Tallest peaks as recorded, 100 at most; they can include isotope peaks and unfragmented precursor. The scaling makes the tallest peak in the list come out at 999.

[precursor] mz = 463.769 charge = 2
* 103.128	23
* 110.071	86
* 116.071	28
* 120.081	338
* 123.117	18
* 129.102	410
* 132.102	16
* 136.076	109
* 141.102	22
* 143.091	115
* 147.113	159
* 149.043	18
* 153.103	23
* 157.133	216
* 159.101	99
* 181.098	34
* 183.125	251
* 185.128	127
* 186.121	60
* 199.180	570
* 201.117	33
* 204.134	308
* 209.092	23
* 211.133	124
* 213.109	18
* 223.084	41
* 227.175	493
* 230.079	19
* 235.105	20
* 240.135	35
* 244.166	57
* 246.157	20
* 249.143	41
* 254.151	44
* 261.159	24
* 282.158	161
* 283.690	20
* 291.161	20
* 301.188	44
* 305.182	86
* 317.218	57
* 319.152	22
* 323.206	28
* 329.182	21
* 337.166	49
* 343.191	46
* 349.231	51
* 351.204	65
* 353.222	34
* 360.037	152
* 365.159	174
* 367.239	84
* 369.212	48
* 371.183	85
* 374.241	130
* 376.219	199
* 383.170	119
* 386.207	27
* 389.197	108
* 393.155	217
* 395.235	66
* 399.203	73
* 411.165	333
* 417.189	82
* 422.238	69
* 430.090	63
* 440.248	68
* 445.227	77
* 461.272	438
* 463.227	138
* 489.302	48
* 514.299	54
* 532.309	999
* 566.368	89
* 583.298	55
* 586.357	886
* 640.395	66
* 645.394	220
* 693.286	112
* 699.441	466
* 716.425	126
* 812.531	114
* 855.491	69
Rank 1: (-17.03)-QVALASGLGK (0.99)
PTMs: cyclisation to pyroglutamate on the N-terminus; Chemical formula: C41H71N11O13; Calculated mass: 925.5233 Da; Bonds covered: 8 of 9
Peaks accounted for: y(1)-18 = 129.10, y(1) = 147.11, y(2) = 204.13, a(3) = 254.15, y(3) = 317.22, y(7)^2 = 323.21, int LASG = 329.18, y(4) = 374.24, b(4) = 395.24, y(5) = 461.27, y(6)-18 = 514.30, y(6) = 532.31, y(7) = 645.39, y(8) = 716.43

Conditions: Proteins were cut into peptides with trypsin.